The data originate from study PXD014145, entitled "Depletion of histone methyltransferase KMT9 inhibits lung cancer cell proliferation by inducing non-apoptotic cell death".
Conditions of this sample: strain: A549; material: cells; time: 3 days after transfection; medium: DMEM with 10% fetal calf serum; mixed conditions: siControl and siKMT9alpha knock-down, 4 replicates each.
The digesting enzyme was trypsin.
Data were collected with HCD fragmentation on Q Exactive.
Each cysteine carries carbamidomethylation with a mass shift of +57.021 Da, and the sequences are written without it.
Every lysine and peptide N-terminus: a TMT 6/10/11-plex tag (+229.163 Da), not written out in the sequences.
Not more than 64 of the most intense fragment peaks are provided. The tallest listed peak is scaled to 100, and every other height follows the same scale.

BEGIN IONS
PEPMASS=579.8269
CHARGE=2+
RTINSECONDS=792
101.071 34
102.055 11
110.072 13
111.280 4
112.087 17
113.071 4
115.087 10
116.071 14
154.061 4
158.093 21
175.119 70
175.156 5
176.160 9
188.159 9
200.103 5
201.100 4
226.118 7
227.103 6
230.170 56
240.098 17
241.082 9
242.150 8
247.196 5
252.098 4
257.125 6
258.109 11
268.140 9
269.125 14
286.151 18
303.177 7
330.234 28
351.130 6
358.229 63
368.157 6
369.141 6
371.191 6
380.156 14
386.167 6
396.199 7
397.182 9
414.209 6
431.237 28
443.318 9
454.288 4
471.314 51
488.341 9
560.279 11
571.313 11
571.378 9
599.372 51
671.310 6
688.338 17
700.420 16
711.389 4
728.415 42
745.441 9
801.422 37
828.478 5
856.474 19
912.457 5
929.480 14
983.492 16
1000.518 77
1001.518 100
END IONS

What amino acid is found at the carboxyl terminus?
Residue: arginine (R).

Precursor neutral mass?
Result 1157.639 Da; calc: (m/z − 1.00728) × 2.

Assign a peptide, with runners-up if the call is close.
QLQEQQR, probability 0.99

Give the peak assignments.
immonium Q = 101.071, immonium E = 102.055, immonium R-NH3 = 112.087, y1-NH3 = 158.093, y1 = 175.119, intact tag = 230.170, QE-H2O internal = 240.098, LQ internal = 242.150, QQ internal = 257.125, QE internal = 258.109, y2-NH3 = 286.151, y2 = 303.177, a1 = 330.234, b1 = 358.229, QEQ-H2O internal = 368.157, LQE internal = 371.191, QEQ internal = 386.167, y3-NH3 = 414.209, y3 = 431.237, a2 = 443.318, b2-NH3 = 454.288, b2 = 471.314, y4 = 560.279, p-NH3^2+ = 571.313, a3 = 571.378, b3 = 599.372, y5-NH3 = 671.310, y5 = 688.338, a4 = 700.420, b4-NH3 = 711.389, b4 = 728.415, y6 = 801.422, a5 = 828.478, b5 = 856.474